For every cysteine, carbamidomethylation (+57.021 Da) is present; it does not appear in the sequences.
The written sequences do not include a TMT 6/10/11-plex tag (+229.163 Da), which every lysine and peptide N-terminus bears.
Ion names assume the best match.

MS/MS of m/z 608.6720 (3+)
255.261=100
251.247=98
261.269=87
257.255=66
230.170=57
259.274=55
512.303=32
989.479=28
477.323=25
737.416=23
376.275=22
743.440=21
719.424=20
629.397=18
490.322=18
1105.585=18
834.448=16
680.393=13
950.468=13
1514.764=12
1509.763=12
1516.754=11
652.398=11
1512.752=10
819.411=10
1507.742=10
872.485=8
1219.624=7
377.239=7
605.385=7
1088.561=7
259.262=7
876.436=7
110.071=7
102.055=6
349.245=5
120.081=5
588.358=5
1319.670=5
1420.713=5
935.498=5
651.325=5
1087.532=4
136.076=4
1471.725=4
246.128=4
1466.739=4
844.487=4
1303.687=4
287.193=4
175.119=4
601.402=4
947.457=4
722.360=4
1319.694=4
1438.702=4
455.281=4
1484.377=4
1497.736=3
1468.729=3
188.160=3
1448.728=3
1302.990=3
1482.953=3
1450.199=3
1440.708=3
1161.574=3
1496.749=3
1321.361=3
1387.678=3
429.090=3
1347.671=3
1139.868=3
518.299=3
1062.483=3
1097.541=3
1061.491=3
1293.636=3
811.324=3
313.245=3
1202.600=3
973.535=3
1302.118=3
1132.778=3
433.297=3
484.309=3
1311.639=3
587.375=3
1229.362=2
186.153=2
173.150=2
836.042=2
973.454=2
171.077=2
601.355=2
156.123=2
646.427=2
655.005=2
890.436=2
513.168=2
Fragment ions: 376.275 = y1, 477.323 = y2, 605.385 = y3, 719.424 = y4, 834.448 = y5, 935.498 = y6, 377.239 = b1, 490.322 = b2, 646.427 = b3, 1105.585 = b7, 1219.624 = b8, 1347.671 = b9, 1448.728 = b10, 587.375 = y3-H2O, 588.358 = y3-NH3, 629.397 = b3-NH3, 743.440 = b4-NH3, 872.485 = b5-NH3, 973.535 = b6-NH3, 1088.561 = b7-NH3, 1202.600 = b8-NH3, 349.245 = a1, 1319.694 = a9, 102.055 = immonium E, 120.081 = immonium F, 230.170 = intact tag
Rank 1: FLRNETDNQTK, near certain
Molecular formula: C73[13C]8H132N20[15N]2O25; Calculated monoisotopic mass: 1822.9943 Da; Matched intensity: 28%; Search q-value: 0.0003; Protein match: Tektin (MGAL_10B039022, A0A8B6CY60); Observed mass: 1822.994 Da

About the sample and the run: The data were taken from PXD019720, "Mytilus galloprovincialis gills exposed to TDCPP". Organism(s): Mytilus galloprovincialis. Proteins were cut into peptides with trypsin. The measurements were made on LTQ Orbitrap Elite.